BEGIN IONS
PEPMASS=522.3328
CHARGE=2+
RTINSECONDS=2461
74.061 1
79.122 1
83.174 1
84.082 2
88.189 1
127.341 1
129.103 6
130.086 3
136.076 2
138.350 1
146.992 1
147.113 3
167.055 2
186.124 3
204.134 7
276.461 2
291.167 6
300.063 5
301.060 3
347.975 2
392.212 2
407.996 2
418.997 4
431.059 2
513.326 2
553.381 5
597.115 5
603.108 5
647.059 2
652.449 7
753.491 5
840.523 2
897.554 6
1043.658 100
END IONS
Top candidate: ARIIVVTSGK
Chance of being right: 99%
Alternative assignments: n/a
PTMs: none
Chemical formula: C46H86N14O13
Monoisotopic mass: 1042.6499 Da
Error: +1.1 ppm
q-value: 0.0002
Order not fixed by the main ion series: A1-V5
Peak assignments:
- 147.113: y1
- 204.134: y2
- 291.167: y3
- 392.212: y4
- 553.381: b5
- 652.449: b6
- 753.491: b7
- 840.523: b8
- 897.554: b9
- 129.103: y1-H2O
- 130.086: y1-NH3
- 186.124: y2-H2O
- 513.326: parent-H2O++
- 1043.658: parent
- 74.061: T immonium
- 84.082: K-NH3 immonium

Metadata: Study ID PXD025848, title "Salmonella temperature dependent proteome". Sample: Salmonella enterica subsp. enterica serovar Typhimurium str. 14028S. The study examines how Salmonella Typhimurium adapts its proteome to growth outside the host, combining nutrient-rich (LB) or minimal (PCN) medium with growth temperatures from 8 °C to 37 °C. Whole-cell lysates of wild-type cultures at late-log phase were analysed by label-free quantification, with three biological replicates per condition. Each lower temperature was compared with 37 °C in the same medium. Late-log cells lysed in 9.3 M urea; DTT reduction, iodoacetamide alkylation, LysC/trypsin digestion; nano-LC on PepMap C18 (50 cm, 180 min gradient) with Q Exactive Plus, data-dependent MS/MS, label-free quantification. Sample conditions: strain: 14028s (NCTC 12023); genotype: wild type; material: whole cell lysate; treatment: growth temperature 20 °C; medium: LB medium. The enzyme used for digestion was trypsin.